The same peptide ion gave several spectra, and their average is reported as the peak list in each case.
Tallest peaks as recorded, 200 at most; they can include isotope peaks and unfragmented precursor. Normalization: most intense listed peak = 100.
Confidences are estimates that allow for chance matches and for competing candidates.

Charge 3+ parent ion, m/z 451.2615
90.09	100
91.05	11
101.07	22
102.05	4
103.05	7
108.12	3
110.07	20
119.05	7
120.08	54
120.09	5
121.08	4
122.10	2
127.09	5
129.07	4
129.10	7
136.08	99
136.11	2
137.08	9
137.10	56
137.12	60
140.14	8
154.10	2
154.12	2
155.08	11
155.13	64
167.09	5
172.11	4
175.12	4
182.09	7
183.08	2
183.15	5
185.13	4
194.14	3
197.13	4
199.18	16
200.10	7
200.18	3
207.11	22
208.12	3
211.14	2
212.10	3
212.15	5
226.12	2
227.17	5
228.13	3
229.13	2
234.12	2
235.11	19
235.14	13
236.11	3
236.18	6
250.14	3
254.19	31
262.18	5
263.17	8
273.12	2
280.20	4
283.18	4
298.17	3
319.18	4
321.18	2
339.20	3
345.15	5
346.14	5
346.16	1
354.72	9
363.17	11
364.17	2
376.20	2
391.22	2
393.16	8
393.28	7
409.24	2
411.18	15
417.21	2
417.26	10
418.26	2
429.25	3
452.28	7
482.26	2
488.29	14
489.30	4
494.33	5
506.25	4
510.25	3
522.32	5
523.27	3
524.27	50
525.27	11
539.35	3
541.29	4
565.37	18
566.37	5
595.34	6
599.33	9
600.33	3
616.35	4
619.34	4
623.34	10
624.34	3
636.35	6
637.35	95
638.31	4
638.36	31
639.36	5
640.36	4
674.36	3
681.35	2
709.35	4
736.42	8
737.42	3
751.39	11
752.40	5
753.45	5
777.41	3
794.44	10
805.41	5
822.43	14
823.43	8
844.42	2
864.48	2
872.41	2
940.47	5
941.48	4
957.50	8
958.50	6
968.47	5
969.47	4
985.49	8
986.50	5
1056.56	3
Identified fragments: 155.13 y1+ +K(+8), 254.19 y2+ +V, 417.26 y3+ +Y, 488.29 y4+ +A, 616.35 y5+ +Q, 227.17 b2+ +IL, 393.28 b3+ +R(+10), 522.32 b4+ +E, 637.35 b5+ +D, 319.18 b5++, 736.42 b6+ +V, 864.48 b7+ +Q, 599.33 b10++ +AYV, 137.12 y1-H2O+, 236.18 y2-H2O+, 619.34 b5-H2O+, 199.18 a2+, 494.33 a4+, 363.17 QAY internal, 409.24 LR(+10)E internal, 411.18 R(+10)ED internal, 510.25 R(+10)EDV internal, 524.27 LR(+10)ED internal, 101.07 imm Q, 102.05 imm E, 136.08 imm Y, 137.08 imm Y iso1, 200.18 a2+ iso1, 364.17 QAY internal iso1, 418.26 y3+ iso1, 489.30 y4+ iso1, 525.27 LR(+10)ED internal iso1, 638.36 b5+ iso1, 639.36 b5+ iso2, 640.36 b5+ iso3, 737.42 b6+ iso1
Proposed peptides:
* ILR(+10)EDVQAYVK(+8) (99%)
Calculated monoisotopic mass: 1350.7626 Da
Explained intensity: 47%
Bond coverage: 9 of 10

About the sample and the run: Organism(s): Escherichia coli. Fragmentation by HCD.